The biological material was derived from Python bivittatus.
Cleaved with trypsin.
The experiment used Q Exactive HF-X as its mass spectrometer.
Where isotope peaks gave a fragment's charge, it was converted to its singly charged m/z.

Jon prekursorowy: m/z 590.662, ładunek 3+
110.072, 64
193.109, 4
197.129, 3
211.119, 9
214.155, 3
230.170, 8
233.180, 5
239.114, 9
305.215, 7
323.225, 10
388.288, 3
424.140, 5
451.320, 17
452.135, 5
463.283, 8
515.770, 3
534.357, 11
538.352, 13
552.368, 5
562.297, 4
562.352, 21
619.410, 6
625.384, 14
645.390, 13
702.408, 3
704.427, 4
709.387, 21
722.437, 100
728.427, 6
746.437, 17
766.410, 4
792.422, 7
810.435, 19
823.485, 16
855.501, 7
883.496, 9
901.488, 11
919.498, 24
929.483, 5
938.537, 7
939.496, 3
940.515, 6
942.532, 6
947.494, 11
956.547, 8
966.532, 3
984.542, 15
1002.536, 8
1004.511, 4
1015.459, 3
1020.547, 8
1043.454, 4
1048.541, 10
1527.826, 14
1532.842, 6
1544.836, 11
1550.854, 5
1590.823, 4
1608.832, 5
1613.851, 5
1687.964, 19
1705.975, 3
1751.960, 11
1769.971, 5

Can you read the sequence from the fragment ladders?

The neutral mass calculated from the precursor m/z 590.662 and charge 3+ is 1768.964 Da.

y series, read from the C-terminus, starting from water plus a proton (19.018):
y1 451.320: +432.302 = K(+304.21)
y2 538.352: +87.032 = S
y3 625.384: +87.032 = S
y4 722.437: +97.053 = P
y5 823.485: +101.048 = T
Delta mass, final y ion to intact peptide (MH+): 946.49 = an unresolved gap

b ions: N-terminus first, starting mass one proton (1.007):
b2 463.283: +462.276 = a gap that could be A + S, or G + T, after taking off the terminal +304.21
b3 562.352: +99.069 = V
b4 709.387: +147.035 = M(+15.99)
b5 810.435: +101.048 = T
b6 947.494: +137.059 = H
b7 1048.541: +101.047 = T

Putting the steps together: <gap 462.276>VM[+15.9949]THTPSSK[+304.2071]. This is not a full sequence.

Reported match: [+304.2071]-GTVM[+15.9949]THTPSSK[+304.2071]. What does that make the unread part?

[+304.2071]-GT weighs 462.276, for the gap of 462.276.
The whole peptide comes to 1768.964 Da, against 1768.964 measured.

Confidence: confident
Ions assigned: 110.072 [immonium H], 211.119 [TH-CO internal], 239.114 [TH internal], 305.215 [tag ion], 451.320 [y1], 463.283 [b2], 515.770 [b7-H2O^2], 534.357 [a3], 538.352 [y2], 562.352 [b3], 625.384 [y3], 645.390 [b4-CH4SO], 704.427 [y4-H2O], 709.387 [b4], 722.437 [y4], 746.437 [b5-CH4SO], 792.422 [b5-H2O], 810.435 [b5], 823.485 [y5], 883.496 [b6-CH4SO], 919.498 [a6], 929.483 [b6-H2O], 942.532 [y6-H2O], 947.494 [b6], 984.542 [b7-CH4SO], 1020.547 [a7], 1048.541 [b7], 1769.971 [prec]